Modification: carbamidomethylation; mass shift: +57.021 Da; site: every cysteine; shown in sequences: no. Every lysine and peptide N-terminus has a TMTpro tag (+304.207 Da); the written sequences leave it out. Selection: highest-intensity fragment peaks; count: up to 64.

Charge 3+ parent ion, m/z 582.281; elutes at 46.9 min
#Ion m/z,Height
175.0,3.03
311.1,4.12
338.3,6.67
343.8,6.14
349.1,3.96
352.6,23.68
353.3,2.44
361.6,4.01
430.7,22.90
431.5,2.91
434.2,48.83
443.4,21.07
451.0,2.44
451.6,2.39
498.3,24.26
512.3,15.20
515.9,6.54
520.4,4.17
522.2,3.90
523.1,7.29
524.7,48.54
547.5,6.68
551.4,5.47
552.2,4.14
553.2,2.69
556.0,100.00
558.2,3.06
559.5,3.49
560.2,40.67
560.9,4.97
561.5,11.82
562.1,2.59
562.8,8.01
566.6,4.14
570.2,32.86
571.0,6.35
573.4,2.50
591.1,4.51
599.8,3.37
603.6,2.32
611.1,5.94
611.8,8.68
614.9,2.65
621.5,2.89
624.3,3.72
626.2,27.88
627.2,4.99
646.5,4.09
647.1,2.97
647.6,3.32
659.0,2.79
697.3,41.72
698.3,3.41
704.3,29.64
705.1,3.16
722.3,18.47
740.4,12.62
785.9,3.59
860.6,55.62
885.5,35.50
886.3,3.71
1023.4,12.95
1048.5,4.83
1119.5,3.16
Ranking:
1. SQTTYYAQCYR | 0.99
PTMs: only the fixed ones | Chemical formula: C70[13C]7H114N18[15N]2O24S | Calculated mass: 1743.8211 Da | Matched intensity: 61% | Bond coverage: 9 of 10 | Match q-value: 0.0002 | Protein: Endophilin-B2 (Sh3glb2, Q8R3V5) | Species: Mus musculus | Order not fixed by the main ion series: S1-Q2
Assignments:
175.0,y1
338.3,y2
349.1,y5 2+
430.7,y6 2+
434.2,b5-H2O 2+
443.4,b5 2+
498.3,y3
512.3,y7 2+
520.4,b2
524.7,b6 2+
560.2,b7 2+
562.8,y8 2+
621.5,b3
624.3,b8 2+
626.2,y4
627.2,y4 M+1
697.3,y5
698.3,y5 M+1
704.3,b9 2+ or b4-H2O
722.3,b4
785.9,b10 2+
860.6,y6
885.5,b5
886.3,b5 M+1
1023.4,y7
1048.5,b6
1119.5,b7

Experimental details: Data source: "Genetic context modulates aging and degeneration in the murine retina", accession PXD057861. The biological material was derived from Mus musculus. enzyme=trypsin. MS/MS on Orbitrap Eclipse, fragmentation by CID. Fragment m/z values are accurate only to about 0.5.